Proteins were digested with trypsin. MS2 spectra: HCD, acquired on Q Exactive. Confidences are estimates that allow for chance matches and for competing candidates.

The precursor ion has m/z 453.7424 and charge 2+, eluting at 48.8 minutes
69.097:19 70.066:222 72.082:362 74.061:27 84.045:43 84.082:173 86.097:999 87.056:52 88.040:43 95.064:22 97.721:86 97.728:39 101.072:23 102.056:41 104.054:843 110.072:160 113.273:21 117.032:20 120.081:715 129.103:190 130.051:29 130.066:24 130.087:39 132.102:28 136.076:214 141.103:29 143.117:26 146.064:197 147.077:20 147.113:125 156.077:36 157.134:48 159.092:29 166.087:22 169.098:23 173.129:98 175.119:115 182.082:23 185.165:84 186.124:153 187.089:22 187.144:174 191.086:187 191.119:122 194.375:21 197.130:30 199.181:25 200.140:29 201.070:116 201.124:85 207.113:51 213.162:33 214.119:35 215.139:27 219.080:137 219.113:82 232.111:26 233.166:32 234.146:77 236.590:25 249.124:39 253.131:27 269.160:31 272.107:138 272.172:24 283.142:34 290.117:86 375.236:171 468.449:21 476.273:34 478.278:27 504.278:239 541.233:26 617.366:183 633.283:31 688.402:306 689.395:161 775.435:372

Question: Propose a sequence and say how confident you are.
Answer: MSALESIR
Probability: 99%

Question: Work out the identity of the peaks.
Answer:
  84.05 immonium E-H2O
  86.10 immonium L/I
  102.06 immonium E
  104.05 immonium M
  173.13 int SI-CO
  175.12 y1+
  191.09 a2+
  201.07 b2-H2O+
  201.12 int SI
  219.08 b2+
  272.11 b3-H2O+
  290.12 b3+
  375.24 y3+
  504.28 y4+
  617.37 y5+
  688.40 y6+
  775.44 y7+

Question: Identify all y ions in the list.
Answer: y1, y3, y4, y5, y6 and y7.

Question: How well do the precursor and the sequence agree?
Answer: The calculated m/z comes out at 453.7393, for an error of +6.8 ppm.

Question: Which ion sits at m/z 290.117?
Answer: That's b3+ at m/z 290.117, in other words the first 3 residues (MSA), charge 1+.